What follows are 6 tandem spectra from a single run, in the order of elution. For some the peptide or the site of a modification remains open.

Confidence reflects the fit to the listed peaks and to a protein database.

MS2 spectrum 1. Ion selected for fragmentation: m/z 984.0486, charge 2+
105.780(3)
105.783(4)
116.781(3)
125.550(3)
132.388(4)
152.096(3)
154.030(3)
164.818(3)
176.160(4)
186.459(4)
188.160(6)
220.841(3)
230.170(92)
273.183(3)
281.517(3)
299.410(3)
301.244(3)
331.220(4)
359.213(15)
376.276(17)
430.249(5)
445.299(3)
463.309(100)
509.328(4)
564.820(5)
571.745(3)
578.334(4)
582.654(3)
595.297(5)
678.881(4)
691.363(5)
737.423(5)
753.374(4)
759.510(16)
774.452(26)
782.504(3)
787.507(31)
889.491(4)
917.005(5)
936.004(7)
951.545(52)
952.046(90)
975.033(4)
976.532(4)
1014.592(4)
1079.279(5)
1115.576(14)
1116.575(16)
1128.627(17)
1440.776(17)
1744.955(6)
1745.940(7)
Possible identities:
* [TMT6plex]-EAK[TMT6plex]PEDLM[Oxidation]DSK[TMT6plex] isolated at M+1 | firm
PTMs: a TMT 6/10/11-plex tag on the N-terminus, a TMT 6/10/11-plex tag on K3, oxidation on M8 and a TMT 6/10/11-plex tag on K11 | Molecular formula: C76[13C]12H147N16[15N]3O28S | Explained intensity: 77% | Protein: Vesicle-associated membrane protein-associated protein B (Vapb, Q9QY76) | Order taken from the database: P4-D6, L7-M8
What each peak is:
intact tag 230.170
a(1) 331.220
b(1) 359.213
y(1) 376.276
b(2) 430.249
y(2)-H2O 445.299
y(2) 463.309
b(6)++ 564.820
y(3) 578.334
a(3) 759.510
y(5)-CH4SO 774.452
b(3) 787.507
prec-CH4SO++ 951.545
prec-CH4SO++ iso1 952.046
prec-NH3++ 975.033
y(8)-CH4SO 1115.576
y(8)-CH4SO iso1 1116.575
b(6) 1128.627

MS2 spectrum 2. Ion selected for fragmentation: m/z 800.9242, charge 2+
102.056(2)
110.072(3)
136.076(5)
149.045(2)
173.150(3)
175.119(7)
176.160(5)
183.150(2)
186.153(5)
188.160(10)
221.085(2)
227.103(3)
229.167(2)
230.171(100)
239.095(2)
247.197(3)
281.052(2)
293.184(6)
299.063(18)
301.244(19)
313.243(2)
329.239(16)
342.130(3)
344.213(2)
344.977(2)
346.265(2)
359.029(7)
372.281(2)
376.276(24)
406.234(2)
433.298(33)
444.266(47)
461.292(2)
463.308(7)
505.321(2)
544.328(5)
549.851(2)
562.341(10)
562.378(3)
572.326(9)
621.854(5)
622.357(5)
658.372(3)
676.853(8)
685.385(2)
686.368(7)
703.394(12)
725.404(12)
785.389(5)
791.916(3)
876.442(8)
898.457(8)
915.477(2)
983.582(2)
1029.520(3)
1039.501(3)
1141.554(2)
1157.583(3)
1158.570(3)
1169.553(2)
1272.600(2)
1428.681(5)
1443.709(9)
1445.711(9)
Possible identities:
* [TMT6plex]-VDQNW[Trp->Kynurenin]YEGK[TMT6plex] | good
PTMs: a TMT 6/10/11-plex tag on the N-terminus, oxidation to kynurenine on W5 and a TMT 6/10/11-plex tag on K9 | Molecular formula: C66[13C]8H111N15[15N]2O22 | Explained intensity: 64% | Protein: Sorbin and SH3 domain-containing protein 2 (Sorbs2, Q3UTJ2) | Order taken from the database: none
What each peak is:
immonium E 102.056
immonium Y 136.076
intact tag 230.171
a(1) 301.244
b(1) 329.239
y(1) 376.276
y(2) 433.298
b(2) 444.266
a(3) 544.328
y(3) 562.341
b(3) 572.326
a(4) 658.372
b(4) 686.368
y(4) 725.404
prec-H2O++ 791.916
b(5) 876.442
y(5)-NH3 898.457
y(5) 915.477
y(6) 1029.520
b(6) 1039.501
y(7) 1157.583
y(8) 1272.600

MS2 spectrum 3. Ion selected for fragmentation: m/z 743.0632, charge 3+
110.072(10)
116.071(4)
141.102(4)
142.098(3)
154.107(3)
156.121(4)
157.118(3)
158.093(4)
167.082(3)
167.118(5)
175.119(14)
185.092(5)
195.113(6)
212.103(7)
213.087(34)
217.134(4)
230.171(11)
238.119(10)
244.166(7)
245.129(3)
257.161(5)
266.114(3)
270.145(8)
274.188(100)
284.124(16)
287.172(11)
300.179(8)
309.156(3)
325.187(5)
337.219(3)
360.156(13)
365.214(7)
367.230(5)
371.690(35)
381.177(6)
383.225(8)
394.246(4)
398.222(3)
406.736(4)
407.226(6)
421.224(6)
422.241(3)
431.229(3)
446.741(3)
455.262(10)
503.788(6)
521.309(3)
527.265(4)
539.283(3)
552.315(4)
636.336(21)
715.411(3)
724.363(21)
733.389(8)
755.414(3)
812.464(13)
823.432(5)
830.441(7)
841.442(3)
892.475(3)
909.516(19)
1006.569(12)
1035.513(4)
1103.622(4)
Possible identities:
* [TMT6plex]-HP[Oxidation]FDVPDAPPPPNIVDVR | tentative
* [TMT6plex]-H[Oxidation]PFDVPDAPPPPNIVDVR | speculative
Same sequence; the site is what is uncertain.
What each peak is (best match):
immonium H 110.072
y(1)-NH3 158.093
y(1) 175.119
internal PD-CO 185.092
y(3)++ 195.113
internal PN 212.103
internal PD 213.087
intact tag 230.171
y(2)-NH3 257.161
y(2) 274.188
internal PDA 284.124
internal PPN 309.156
internal PNI 325.187
b(1) 367.230
b(4)++ 371.690
internal PDAP 381.177
y(7)-NH3++ 398.222
y(7)++ 406.736
b(5)++ 421.224
internal PPNI 422.241
y(8)++ 455.262
y(9)++ 503.788
internal PPNIV 521.309
b(7)++ 527.265
internal PNIVD 539.283
y(10)++ 552.315
y(12)-H2O++ 636.336
y(6) 715.411
b(4)-H2O 724.363
y(7) 812.464
b(5)-H2O 823.432
b(5) 841.442
y(8) 909.516
y(9) 1006.569
b(7)-H2O 1035.513
y(10) 1103.622

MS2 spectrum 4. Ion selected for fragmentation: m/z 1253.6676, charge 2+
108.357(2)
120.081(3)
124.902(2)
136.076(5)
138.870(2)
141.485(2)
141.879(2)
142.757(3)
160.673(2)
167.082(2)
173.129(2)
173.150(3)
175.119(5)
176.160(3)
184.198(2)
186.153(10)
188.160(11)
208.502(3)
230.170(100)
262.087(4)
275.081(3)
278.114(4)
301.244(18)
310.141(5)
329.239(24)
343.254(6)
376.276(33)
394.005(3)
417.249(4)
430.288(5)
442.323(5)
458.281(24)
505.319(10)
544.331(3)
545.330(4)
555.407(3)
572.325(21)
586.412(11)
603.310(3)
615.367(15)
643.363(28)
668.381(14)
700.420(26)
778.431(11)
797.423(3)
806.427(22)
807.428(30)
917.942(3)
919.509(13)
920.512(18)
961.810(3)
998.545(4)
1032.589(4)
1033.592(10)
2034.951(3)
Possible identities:
* [TMT6plex]-VENAYILTC[Carbamidomethyl]NVSLEYEK[TMT6plex] isolated at M+3 | firm
PTMs: a TMT 6/10/11-plex tag on the N-terminus, carbamidomethylation on C9 and a TMT 6/10/11-plex tag on K17 | Molecular formula: C106[13C]8H181N23[15N]2O35S | Explained intensity: 75% | Protein: T-complex protein 1 subunit zeta (Cct6a, P80317) | Order taken from the database: T8-L13
What each peak is:
immonium Y 136.076
intact tag 230.170
internal TC[Carbamidomethyl] 262.087
internal C[Carbamidomethyl]N 275.081
a(1) 301.244
b(1) 329.239
y(1) 376.276
a(2) 430.288
b(2) 458.281
y(2) 505.319
a(3) 544.331
a(3) iso1 545.330
b(3) 572.325
a(4) 615.367
b(4) 643.363
y(3) 668.381
a(5) 778.431
y(4) 797.423
b(5) 806.427
b(5) iso1 807.428
b(6) 919.509
b(6) iso1 920.512
b(7) 1032.589
b(7) iso1 1033.592

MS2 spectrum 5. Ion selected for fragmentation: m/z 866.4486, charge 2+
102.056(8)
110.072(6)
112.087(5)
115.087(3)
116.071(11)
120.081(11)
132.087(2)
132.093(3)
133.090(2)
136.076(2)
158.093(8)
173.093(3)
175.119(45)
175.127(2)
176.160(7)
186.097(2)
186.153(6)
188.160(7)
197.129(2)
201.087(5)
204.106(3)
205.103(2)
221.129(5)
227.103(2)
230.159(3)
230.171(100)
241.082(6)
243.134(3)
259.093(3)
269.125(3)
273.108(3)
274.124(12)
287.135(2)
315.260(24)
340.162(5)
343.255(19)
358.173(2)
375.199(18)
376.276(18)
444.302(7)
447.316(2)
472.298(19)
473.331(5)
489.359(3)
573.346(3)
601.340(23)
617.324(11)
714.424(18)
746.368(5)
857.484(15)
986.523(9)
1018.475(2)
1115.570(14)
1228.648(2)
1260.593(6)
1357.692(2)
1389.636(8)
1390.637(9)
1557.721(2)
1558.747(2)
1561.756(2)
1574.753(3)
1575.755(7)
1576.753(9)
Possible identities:
* [TMT6plex]-IEELE[Methyl]EEIEAER | tentative
* [TMT6plex]-IEELE[Methyl]EELEAER | tentative
I/L variants: identical fragment masses.
What each peak is (best match):
immonium E 102.056
immonium R-NH3 112.087
y(1)-NH3 158.093
internal EA-CO 173.093
y(1) 175.119
internal EA 201.087
intact tag 230.171
internal EE-H2O 241.082
internal EL 243.134
internal EE 259.093
internal E[Methyl]E 273.108
y(2)-NH3 287.135
a(1) 315.260
b(1) 343.255
y(3)-NH3 358.173
y(3) 375.199
a(2) 444.302
b(2) 472.298
a(3) 573.346
b(3) 601.340
y(5) 617.324
b(4) 714.424
y(6) 746.368
b(5) 857.484
b(6) 986.523
y(8) 1018.475
b(7) 1115.570
b(8) 1228.648
y(10) 1260.593
b(9) 1357.692
y(11) 1389.636
y(11) iso1 1390.637

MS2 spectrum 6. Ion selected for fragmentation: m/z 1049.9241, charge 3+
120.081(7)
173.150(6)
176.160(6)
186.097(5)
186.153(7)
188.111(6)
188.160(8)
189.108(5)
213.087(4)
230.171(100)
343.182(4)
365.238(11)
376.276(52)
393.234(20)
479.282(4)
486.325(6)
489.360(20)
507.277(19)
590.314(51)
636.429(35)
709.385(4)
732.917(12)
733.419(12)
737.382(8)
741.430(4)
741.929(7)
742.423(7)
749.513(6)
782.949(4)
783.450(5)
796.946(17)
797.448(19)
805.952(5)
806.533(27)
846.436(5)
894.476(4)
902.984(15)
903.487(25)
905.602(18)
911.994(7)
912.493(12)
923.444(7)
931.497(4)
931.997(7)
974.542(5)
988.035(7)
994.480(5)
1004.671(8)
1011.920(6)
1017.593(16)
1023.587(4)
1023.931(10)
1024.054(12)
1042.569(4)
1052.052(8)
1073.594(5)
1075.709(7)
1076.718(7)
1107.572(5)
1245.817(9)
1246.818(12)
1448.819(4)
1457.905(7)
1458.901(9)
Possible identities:
* [TMT6plex]-YNT[Phospho]FGEALK[TMT6plex]QPDGIAVVGIFLK[TMT6plex] | firm
PTMs: a TMT 6/10/11-plex tag on the N-terminus, phosphorylation on T3, a TMT 6/10/11-plex tag on K9 and a TMT 6/10/11-plex tag on K22 | Molecular formula: C136[13C]12H235N29[15N]3O40P | Explained intensity: 76% | Protein: Carbonic anhydrase 3 (Ca3, P16015) | Order taken from the database: T3-Q10, P11-D12, G13-I14
What each peak is:
immonium F 120.081
internal PD 213.087
intact tag 230.171
a(1) 365.238
y(1) 376.276
b(1) 393.234
a(2) 479.282
internal K[TMT6plex]Q 486.325
y(2) 489.360
b(2) 507.277
b(3)-H3PO4 590.314
y(3) 636.429
b(9)-H3PO4++ 732.917
b(9)-H3PO4++ iso1 733.419
b(4)-H3PO4 737.382
y(4) 749.513
b(10)-H3PO4++ 796.946
b(10)-H3PO4++ iso1 797.448
y(5) 806.533
b(12)-H3PO4++ 902.984
b(12)-H3PO4++ iso1 903.487
y(6) 905.602
b(6)-H3PO4 923.444
b(13)-H3PO4++ 931.497
b(13)-H3PO4++ iso1 931.997
b(14)-H3PO4++ 988.035
b(7)-H3PO4 994.480
y(7) 1004.671
y(8) 1075.709
y(8) iso1 1076.718
b(8)-H3PO4 1107.572
y(10) 1245.817
y(10) iso1 1246.818
y(12) 1457.905
y(12) iso1 1458.901

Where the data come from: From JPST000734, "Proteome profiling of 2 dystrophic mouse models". Origin (species): Mus musculus. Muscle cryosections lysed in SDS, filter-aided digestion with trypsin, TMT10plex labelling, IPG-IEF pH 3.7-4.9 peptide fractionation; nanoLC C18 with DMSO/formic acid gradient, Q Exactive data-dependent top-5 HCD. Experimental condition: strain: C57BL/6 background; material: tibialis anterior muscle; health: mixed: healthy and Duchenne muscular dystrophy models; time: 80 weeks of age; multiplexed genotypes: wild type, mdx, mdx52 (3 mice each); fraction: IEF fraction 37. Digestion was done with trypsin. Fragment spectra were generated by HCD and measured on Q Exactive.